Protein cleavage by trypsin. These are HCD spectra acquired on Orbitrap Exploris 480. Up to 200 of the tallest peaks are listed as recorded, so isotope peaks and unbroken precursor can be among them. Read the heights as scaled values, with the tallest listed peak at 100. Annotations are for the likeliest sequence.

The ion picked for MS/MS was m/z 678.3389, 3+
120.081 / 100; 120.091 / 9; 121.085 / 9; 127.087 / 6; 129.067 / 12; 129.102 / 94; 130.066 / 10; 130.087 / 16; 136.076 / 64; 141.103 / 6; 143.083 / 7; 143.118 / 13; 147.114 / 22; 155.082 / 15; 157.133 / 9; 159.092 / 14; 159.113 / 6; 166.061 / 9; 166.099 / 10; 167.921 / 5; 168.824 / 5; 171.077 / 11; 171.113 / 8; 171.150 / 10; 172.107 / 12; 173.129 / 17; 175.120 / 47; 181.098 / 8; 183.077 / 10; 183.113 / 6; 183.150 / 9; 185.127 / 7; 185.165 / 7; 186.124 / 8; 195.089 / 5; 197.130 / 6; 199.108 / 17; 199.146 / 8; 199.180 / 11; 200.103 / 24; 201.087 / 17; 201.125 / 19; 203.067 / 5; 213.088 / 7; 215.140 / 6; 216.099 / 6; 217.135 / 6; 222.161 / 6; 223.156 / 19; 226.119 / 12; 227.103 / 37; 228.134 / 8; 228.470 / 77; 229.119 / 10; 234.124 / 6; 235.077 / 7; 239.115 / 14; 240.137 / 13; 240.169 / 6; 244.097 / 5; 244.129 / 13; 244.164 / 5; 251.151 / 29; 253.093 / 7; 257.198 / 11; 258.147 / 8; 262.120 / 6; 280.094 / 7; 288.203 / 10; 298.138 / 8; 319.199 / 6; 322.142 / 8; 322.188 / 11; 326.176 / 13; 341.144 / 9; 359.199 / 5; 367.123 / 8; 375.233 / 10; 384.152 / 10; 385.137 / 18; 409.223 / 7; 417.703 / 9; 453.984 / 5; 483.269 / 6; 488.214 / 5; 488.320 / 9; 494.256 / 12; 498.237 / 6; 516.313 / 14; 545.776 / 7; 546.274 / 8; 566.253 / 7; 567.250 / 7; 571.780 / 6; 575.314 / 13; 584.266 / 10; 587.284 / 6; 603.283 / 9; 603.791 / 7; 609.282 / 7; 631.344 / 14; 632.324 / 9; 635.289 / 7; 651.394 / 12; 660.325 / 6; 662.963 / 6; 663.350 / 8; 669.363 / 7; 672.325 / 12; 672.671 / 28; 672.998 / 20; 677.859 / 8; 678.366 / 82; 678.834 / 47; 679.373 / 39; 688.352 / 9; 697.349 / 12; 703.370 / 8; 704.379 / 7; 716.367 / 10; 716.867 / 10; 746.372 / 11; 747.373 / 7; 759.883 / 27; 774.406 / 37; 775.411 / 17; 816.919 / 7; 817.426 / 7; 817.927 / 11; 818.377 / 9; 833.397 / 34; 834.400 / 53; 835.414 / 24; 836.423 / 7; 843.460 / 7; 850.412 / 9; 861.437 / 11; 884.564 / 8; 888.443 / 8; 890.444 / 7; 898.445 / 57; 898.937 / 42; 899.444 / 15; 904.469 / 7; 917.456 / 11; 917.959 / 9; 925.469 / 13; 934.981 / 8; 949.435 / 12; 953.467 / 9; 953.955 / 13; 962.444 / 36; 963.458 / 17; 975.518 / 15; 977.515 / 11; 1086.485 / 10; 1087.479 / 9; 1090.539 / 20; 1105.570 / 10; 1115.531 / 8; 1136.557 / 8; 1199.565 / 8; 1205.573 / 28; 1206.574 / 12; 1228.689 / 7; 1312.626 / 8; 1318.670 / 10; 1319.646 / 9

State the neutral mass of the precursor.
The calculation (m/z − 1.00728) × 3 returns 2031.995 Da.

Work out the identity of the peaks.
y1 = 175.120; y4 = 516.313; y5 = 631.344; y6 = 746.372; y7 = 833.397; y8 = 962.444; y9 = 1090.539; y9++ = 545.776; y10 = 1205.573; y10++ = 603.283; y11 = 1318.670; y12++ = 716.367; y13++ = 759.883; y16++ = 917.456; b2 = 200.103; b2-NH3 = 183.077; b4-H2O = 384.152; b4-NH3 = 385.137; b6-H2O = 584.266; b7-H2O = 697.349; b9-H2O = 925.469; a2 = 172.107; precursor-H2O+++ = 672.325; precursor-NH3+++ = 672.671; y9++ iso1 = 546.274; y12++ iso1 = 716.867; y6 iso1 = 747.373; y16++ iso1 = 917.959; y10 iso1 = 1206.574

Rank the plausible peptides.
QASDLSLIDKESDDVLER - confident

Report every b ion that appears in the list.
b2.